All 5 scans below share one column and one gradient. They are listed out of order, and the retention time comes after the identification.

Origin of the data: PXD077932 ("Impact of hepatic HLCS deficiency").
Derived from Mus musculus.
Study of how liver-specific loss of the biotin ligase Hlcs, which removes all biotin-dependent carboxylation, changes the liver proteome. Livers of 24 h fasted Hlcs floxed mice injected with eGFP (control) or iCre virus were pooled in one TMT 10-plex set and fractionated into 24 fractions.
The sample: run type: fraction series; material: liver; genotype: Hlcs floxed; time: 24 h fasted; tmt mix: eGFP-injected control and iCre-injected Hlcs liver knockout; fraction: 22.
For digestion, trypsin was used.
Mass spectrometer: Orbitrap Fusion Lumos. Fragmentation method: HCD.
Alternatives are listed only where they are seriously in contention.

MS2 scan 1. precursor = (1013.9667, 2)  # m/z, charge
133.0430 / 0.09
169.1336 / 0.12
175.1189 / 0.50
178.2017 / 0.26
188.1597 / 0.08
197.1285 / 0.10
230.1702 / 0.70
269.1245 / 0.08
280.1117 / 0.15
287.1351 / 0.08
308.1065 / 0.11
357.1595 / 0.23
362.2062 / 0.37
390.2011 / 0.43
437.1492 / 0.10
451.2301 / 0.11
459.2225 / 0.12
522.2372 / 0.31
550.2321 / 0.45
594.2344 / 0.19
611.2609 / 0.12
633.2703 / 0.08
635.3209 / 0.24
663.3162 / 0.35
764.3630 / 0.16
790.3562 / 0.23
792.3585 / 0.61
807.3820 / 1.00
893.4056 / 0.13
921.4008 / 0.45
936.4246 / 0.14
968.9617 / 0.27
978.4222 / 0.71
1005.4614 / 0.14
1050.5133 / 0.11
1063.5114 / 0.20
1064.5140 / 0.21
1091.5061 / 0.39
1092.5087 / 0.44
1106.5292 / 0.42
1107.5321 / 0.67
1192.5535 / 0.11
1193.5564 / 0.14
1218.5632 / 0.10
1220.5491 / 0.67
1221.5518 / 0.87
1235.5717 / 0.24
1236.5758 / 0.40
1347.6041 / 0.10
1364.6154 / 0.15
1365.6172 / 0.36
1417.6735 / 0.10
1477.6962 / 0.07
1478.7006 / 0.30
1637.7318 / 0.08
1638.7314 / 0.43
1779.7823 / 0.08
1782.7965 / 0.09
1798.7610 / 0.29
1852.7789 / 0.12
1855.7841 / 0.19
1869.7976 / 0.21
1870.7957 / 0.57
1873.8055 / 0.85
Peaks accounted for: 175.1189 is y(1) +R, 451.2301 is y(3) +FE, 611.2609 is y(4) +C(cam), 807.3820 is y(6) +PV, 936.4246 is y(7) +E, 1106.5292 is y(9) +GL, 1235.5717 is y(10) +E, 1364.6154 is y(11) +E, 1477.6962 is y(12) +L, 1637.7318 is y(13) +C(cam), 390.2011 is b(1) +(tmt)-C(cam), 550.2321 is b(2) +C(cam), 663.3162 is b(3) +L, 792.3585 is b(4) +E, 921.4008 is b(5) +E, 978.4222 is b(6) +G, 1091.5061 is b(7) +L, 1220.5491 is b(8) +E, 287.1351 is y(2)-NH3, 594.2344 is y(4)-NH3, 790.3562 is y(6)-NH3, 362.2062 is a(1), 522.2372 is a(2), 635.3209 is a(3), 764.3630 is a(4), 893.4056 is a(5), 1063.5114 is a(7), 1192.5535 is a(8), 1005.4614 is precursor-NH3(2+), 169.1336 is internal PV-CO, 197.1285 is internal PV, 280.1117 is internal C(cam)F-CO, 308.1065 is internal C(cam)F, 357.1595 is internal PVC(cam), 437.1492 is internal C(cam)FE, 633.2703 is internal PVC(cam)FE, 133.0430 is Imm-C(cam), 230.1702 is whole tag, 1064.5140 is a(7) M+1, 1092.5087 is b(7) M+1, 1193.5564 is a(8) M+1, 1221.5518 is b(8) M+1
Ranked matches:
#1 (tmt)-C(cam)C(cam)LEEGLEPVC(cam)FER, 99%
Eluted at 61.6 min

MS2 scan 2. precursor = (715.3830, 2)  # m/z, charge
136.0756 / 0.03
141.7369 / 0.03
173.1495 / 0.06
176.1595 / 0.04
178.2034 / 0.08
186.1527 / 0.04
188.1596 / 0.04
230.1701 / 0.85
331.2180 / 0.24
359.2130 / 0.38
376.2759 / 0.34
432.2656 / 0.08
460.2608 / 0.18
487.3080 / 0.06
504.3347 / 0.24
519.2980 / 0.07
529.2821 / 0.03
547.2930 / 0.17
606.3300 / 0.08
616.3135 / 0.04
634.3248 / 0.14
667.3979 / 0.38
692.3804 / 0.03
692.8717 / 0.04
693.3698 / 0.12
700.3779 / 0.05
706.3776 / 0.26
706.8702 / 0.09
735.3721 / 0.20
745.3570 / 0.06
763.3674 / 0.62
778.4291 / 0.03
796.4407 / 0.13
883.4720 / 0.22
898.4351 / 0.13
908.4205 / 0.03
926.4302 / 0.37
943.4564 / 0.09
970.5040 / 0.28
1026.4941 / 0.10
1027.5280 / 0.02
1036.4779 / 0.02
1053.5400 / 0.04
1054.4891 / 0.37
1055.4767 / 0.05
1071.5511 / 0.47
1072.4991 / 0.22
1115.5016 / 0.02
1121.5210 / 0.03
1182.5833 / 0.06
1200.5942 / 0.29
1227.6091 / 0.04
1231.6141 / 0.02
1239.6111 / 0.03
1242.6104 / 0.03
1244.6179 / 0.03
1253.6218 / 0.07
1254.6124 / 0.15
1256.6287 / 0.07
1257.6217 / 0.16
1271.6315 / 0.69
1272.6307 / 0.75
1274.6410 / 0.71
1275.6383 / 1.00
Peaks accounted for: 376.2759 is y(1) +K(tmt), 504.3347 is y(2) +Q, 667.3979 is y(3) +Y, 796.4407 is y(4) +E, 883.4720 is y(5) +S, 970.5040 is y(6) +S, 1071.5511 is y(7) +T, 359.2130 is b(1) +(tmt)-E, 460.2608 is b(2) +T, 547.2930 is b(3) +S, 634.3248 is b(4) +S, 763.3674 is b(5) +E, 926.4302 is b(6) +Y, 1054.4891 is b(7) +Q, 487.3080 is y(2)-NH3, 778.4291 is y(4)-H2O, 1053.5400 is y(7)-H2O, 529.2821 is b(3)-H2O, 616.3135 is b(4)-H2O, 745.3570 is b(5)-H2O, 908.4205 is b(6)-H2O, 1036.4779 is b(7)-H2O, 331.2180 is a(1), 432.2656 is a(2), 519.2980 is a(3), 606.3300 is a(4), 735.3721 is a(5), 898.4351 is a(6), 1026.4941 is a(7), 706.3776 is precursor-H2O(2+), 706.8702 is precursor-NH3(2+), 136.0756 is Imm-Y, 230.1701 is whole tag
Ranked matches:
#1 (tmt)-ETSSEYQK(tmt), 99%
Eluted at 27.4 min

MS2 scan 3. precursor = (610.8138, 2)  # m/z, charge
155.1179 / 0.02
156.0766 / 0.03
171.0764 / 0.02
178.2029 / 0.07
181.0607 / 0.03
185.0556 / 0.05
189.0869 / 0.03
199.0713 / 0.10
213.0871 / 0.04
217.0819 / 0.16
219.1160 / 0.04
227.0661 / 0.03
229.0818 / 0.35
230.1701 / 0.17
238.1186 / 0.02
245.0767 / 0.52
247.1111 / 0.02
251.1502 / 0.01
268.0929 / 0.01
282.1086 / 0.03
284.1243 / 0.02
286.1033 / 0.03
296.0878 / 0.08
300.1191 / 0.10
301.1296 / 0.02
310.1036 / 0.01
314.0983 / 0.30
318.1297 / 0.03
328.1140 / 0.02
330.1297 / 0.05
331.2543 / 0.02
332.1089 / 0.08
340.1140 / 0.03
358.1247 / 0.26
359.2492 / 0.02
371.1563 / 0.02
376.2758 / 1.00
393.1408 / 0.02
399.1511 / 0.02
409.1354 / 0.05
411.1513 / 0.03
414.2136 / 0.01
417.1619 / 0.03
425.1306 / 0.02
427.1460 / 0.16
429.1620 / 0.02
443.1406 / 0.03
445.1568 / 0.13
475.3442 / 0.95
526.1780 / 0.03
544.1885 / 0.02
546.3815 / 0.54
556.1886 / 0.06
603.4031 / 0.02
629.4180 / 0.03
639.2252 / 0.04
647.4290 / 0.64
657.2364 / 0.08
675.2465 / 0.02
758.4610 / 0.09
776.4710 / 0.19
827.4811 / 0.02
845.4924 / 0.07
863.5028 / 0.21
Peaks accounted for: 376.2758 is y(1) +K(tmt), 475.3442 is y(2) +V, 546.3815 is y(3) +A, 647.4290 is y(4) +T, 776.4710 is y(5) +E, 863.5028 is y(6) +S, 229.0818 is b(2) +(ac)-AD, 358.1247 is b(3) +E, 445.1568 is b(4) +S, 675.2465 is b(6) +ET, 359.2492 is y(1)-NH3, 629.4180 is y(4)-H2O, 758.4610 is y(5)-H2O, 845.4924 is y(6)-H2O, 340.1140 is b(3)-H2O, 427.1460 is b(4)-H2O, 556.1886 is b(5)-H2O, 657.2364 is b(6)-H2O, 330.1297 is a(3), 417.1619 is a(4), 189.0869 is internal ES-CO, 199.0713 is internal ES-H2O, 217.0819 is internal ES, 227.0661 is internal DE-H2O, 245.0767 is internal DE, 300.1191 is internal SET-H2O, 314.0983 is internal DES-H2O, 318.1297 is internal SET, 332.1089 is internal DES, 230.1701 is whole tag
Ranked matches:
#1 (ac)-ADESETAVK(tmt), 99%
Eluted at 32.8 min

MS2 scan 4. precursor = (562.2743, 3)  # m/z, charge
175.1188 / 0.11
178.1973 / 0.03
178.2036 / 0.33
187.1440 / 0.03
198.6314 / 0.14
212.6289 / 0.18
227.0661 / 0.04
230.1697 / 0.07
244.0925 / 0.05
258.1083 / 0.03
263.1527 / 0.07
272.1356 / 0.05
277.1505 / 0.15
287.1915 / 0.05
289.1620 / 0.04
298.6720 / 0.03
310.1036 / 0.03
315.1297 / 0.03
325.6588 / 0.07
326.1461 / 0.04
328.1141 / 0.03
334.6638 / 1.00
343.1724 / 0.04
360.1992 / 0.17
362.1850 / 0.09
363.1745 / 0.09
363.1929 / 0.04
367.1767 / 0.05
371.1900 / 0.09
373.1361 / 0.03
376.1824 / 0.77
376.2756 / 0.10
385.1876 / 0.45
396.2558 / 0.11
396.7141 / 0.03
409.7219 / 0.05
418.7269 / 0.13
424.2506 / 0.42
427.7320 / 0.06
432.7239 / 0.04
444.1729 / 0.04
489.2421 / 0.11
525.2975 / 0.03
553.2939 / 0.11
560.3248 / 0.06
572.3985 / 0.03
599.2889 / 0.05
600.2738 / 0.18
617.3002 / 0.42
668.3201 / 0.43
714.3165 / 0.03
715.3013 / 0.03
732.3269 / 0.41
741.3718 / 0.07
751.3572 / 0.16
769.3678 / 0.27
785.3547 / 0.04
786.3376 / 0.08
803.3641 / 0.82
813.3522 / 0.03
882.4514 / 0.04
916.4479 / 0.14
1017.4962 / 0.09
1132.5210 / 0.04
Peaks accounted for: 175.1188 is y(1) +R, 289.1620 is y(2) +N, 360.1992 is y(3) +A, 489.2421 is y(4) +E, 617.3002 is y(5) +Q, 732.3269 is y(6) +D, 803.3641 is y(7) +A, 916.4479 is y(8) +I, 1017.4962 is y(9) +T, 1132.5210 is y(10) +D, 287.1915 is b(1) +(tmt)-G, 424.2506 is b(2) +H, 212.6289 is b(2)(2+), 553.2939 is b(3) +E, 277.1505 is b(3)(2+), 668.3201 is b(4) +D, 334.6638 is b(4)(2+), 769.3678 is b(5) +T, 385.1876 is b(5)(2+), 882.4514 is b(6) +I, 272.1356 is y(2)-NH3, 343.1724 is y(3)-NH3, 599.2889 is y(5)-H2O, 600.2738 is y(5)-NH3, 714.3165 is y(6)-H2O, 715.3013 is y(6)-NH3, 785.3547 is y(7)-H2O, 786.3376 is y(7)-NH3, 325.6588 is b(4)-H2O(2+), 751.3572 is b(5)-H2O, 376.1824 is b(5)-H2O(2+), 432.7239 is b(6)-H2O(2+), 396.2558 is a(2), 525.2975 is a(3), 741.3718 is a(5), 244.0925 is internal DQ, 258.1083 is internal QE, 315.1297 is internal ADQ, 373.1361 is internal DQE, 444.1729 is internal ADQE, 230.1697 is whole tag
Ranked matches:
#1 (tmt)-GHEDTIADQEANR, 99%
Eluted at 21.7 min

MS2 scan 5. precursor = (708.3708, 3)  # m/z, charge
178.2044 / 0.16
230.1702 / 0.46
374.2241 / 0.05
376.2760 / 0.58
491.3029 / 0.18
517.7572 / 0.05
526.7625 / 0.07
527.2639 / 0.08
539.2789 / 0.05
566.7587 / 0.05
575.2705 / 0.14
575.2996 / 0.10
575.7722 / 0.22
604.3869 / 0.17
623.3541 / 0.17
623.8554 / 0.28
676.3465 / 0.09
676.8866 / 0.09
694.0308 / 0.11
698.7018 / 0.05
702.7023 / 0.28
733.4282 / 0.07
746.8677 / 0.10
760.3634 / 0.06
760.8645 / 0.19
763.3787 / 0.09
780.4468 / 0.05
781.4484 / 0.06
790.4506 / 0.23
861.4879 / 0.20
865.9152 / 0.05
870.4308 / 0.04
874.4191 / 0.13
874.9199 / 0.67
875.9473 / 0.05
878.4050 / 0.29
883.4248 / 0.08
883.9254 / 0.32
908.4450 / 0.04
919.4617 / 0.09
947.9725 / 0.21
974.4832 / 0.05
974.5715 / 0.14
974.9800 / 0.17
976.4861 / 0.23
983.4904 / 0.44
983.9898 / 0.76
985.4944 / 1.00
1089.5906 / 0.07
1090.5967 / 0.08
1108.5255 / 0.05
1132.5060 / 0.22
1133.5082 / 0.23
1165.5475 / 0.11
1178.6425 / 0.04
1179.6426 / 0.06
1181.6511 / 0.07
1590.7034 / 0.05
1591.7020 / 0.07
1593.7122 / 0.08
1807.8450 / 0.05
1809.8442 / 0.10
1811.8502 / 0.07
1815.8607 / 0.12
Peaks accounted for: 376.2760 is y(1) +K(tmt), 491.3029 is y(2) +D, 604.3869 is y(3) +L, 733.4282 is y(4) +E, 790.4506 is y(5) +G, 861.4879 is y(6) +A, 974.5715 is y(7) +L, 1089.5906 is y(8) +D, 623.3541 is y(9)(2+) +R, 374.2241 is b(2) +(tmt)-GS, 575.2996 is b(4) +SN, 676.3465 is b(5) +T, 763.3787 is b(6) +S, 878.4050 is b(7) +D, 517.7572 is b(8)(2+) +R, 575.2705 is b(9)(2+) +D, 760.3634 is b(13)(2+), 874.4191 is b(15)(2+) +LD, 1132.5060 is b(9)-NH3, 566.7587 is b(9)-NH3(2+), 702.7023 is precursor-NH3(3+), 230.1702 is whole tag, 1090.5967 is y(8) M+1, 1133.5082 is b(9)-NH3 M+1
Ranked matches:
#1 (tmt)-GSSNTSDRDLAGELDK(tmt), 99%
Eluted at 45.2 min